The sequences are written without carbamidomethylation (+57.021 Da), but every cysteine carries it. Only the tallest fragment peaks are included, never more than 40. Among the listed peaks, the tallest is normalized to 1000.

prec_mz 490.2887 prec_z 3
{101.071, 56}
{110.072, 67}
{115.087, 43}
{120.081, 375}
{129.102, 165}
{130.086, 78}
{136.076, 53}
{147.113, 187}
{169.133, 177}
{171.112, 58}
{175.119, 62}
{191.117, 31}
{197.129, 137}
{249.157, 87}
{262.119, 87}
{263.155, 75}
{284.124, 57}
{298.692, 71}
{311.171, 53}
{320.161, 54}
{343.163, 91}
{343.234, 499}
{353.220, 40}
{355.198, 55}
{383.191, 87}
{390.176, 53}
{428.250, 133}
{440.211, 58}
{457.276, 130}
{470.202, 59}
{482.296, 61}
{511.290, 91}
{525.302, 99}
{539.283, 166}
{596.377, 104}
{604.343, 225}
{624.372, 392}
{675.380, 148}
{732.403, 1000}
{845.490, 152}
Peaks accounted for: [(147.113, "y1 +K"), (343.234, "y3 +PV"), (457.276, "y4 +N"), (604.343, "y5 +F"), (675.380, "y6 +A"), (732.403, "y7 +G"), (845.490, "y8 +I"), (428.250, "b4"), (525.302, "b5 +P"), (263.155, "b5^2+"), (624.372, "b6 +V"), (129.102, "y1-18"), (130.086, "y1-17"), (596.377, "a6"), (169.133, "internal-PV-28"), (171.112, "internal-IG"), (197.129, "internal-PV"), (262.119, "internal-FN"), (284.124, "internal-DAP"), (311.171, "internal-NPV"), (383.191, "internal-DAPV"), (390.176, "internal-GAFN"), (120.081, "imm F")]
Peptide candidates:
  LKDAPVIGAFNPVK, probability 99%
Modified residues: none
Elemental formula: C69H113N17O18
Precursor mass error: -0.5 ppm
Intensity explained: 80%
Bonds covered: 9 of 13
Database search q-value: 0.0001
Residues whose order the peaks leave open: L1-A4, P12-V13

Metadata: Enzyme used for proteolysis: trypsin. The data come from Q Exactive.